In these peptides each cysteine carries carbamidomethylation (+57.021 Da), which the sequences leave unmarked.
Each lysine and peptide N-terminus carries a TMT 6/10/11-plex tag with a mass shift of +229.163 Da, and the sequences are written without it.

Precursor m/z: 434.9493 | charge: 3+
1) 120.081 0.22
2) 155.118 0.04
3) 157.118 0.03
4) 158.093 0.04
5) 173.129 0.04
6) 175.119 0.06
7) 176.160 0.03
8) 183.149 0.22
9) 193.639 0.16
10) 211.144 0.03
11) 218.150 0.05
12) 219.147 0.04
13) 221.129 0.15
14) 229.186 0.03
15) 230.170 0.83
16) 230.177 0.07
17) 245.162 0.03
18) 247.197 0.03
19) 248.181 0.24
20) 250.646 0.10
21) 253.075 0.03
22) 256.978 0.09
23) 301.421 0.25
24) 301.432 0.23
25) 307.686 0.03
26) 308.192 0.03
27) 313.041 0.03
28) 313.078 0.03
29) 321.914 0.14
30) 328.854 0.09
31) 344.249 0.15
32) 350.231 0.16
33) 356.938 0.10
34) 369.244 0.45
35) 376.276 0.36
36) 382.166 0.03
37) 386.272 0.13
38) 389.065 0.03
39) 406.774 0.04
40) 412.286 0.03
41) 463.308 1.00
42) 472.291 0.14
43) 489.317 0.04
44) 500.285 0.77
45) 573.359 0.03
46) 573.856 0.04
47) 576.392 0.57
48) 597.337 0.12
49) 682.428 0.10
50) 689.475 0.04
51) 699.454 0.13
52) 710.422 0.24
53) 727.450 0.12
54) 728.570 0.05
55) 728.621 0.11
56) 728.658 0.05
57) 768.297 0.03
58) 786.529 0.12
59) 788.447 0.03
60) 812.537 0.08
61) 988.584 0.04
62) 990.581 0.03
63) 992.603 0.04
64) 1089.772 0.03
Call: RMPILSK
Conf.: low, 50%
Alternative assignments: RMPLLSK [low, 50%]
The I/L forms fit the peaks equally well.
Precursor neutral mass: 1301.826 Da
Labelled peaks (best match):
ion	m/z
y1	376.276
y2	463.308
y3	576.392
y4	689.475
y5	786.529
b1	386.272
b1^2	193.639
b3^2	307.686
b4	727.450
b2-NH3	500.285
b2-NH3^2	250.646
b3-NH3	597.337
b4-NH3	710.422
a2	489.317
a4	699.454
int. PI-CO	183.149
int. PI	211.144
intact tag	230.170

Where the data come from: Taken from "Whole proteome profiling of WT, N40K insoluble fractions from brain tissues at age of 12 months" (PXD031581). Biological source: Mus musculus. Sample conditions: run type: fraction series; material: hippocampus; time: 12 months of age; extract: RIPA-insoluble fraction (8 M urea, 2% SDS); tmt mix: wild type and N40K transgenic; fraction: 35. Digestion enzyme: trypsin. MS instrument: Q Exactive HF | fragmentation: HCD.